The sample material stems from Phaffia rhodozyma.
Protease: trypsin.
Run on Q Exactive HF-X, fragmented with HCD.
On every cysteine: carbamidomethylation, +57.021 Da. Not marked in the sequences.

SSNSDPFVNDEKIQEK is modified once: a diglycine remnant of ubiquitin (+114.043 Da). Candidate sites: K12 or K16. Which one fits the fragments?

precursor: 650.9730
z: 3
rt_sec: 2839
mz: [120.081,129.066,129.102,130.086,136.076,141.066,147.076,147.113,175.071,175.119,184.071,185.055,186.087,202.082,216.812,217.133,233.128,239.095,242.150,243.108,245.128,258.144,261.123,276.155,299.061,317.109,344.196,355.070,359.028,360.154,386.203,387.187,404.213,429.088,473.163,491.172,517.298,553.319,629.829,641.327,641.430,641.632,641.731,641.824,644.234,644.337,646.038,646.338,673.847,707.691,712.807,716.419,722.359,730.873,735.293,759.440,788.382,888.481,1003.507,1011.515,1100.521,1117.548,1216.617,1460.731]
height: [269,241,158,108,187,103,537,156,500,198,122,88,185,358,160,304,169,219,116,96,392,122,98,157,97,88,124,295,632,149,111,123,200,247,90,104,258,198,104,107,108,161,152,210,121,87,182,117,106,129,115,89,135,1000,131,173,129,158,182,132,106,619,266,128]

The modification is placed on K12, which gives SSNSDPFVNDEK[+114.0429]IQEK. It is K12, and not K16, that fits y2 at 276.155, y3 at 404.213 and y4 at 517.298.

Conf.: 0.99
Ions assigned: 120.081: imm(F) | 129.102: y1-H2O | 130.086: y1-NH3 | 147.076: a2 | 147.113: y1 | 175.071: b2 | 184.071: internal SN-H2O | 202.082: internal SN | 217.133: internal PF-CO | 242.150: internal IQ | 245.128: internal PF | 258.144: y2-H2O | 276.155: y2 | 317.109: internal NSD | 344.196: internal PFV | 360.154: internal DPF | 386.203: y3-H2O | 387.187: y3-NH3 | 404.213: y3 | 473.163: b5-H2O | 491.172: b5 | 517.298: y4 | 722.359: y11-NH3++ | 730.873: y11++ | 735.293: b7 | 759.440: y5 | 788.382: y12++ | 888.481: y6 | 1003.507: y7 | 1100.521: y8-NH3 | 1117.548: y8 | 1216.617: y9 | 1460.731: y11